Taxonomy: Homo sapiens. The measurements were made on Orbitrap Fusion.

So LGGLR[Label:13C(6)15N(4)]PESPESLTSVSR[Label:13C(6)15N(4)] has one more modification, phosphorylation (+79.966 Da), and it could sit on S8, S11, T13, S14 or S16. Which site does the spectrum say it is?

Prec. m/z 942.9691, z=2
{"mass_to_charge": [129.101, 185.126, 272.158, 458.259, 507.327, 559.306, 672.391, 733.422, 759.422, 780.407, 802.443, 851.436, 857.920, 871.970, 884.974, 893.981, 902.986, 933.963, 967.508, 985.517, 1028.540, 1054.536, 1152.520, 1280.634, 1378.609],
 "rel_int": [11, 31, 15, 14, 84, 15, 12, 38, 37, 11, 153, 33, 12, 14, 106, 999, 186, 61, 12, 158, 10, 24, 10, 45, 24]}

S8 fits y7 at 759.422 and y9 at 985.517; the alternative, S11, fails to. What is seen for y5 at 559.306, y7 at 759.422 and y9 at 985.517 fits S8 and does not fit T13. A modification at S8 accounts for y5 at 559.306, y7 at 759.422 and y9 at 985.517, whereas one at S14 does not. With the modification at S8, the peptide reads LGGLR[Label:13C(6)15N(4)]PES[Phospho]PESLTSVSR[Label:13C(6)15N(4)].

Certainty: 99%
Peak annotations:
* 185.126 = y1
* 272.158 = y2
* 458.259 = y4
* 559.306 = y5
* 672.391 = y6
* 759.422 = y7
* 985.517 = y9
* 1152.520 = y10
* 1378.609 = y12
* 857.920 = y15++
* 507.327 = b5
* 733.422 = b7
* 967.508 = y9-H2O
* 1054.536 = y10-H3PO4
* 1280.634 = y12-H3PO4
* 802.443 = b8-H3PO4
* 1028.540 = b10-H3PO4
* 893.981 = parent-H3PO4++
* 933.963 = parent-H2O++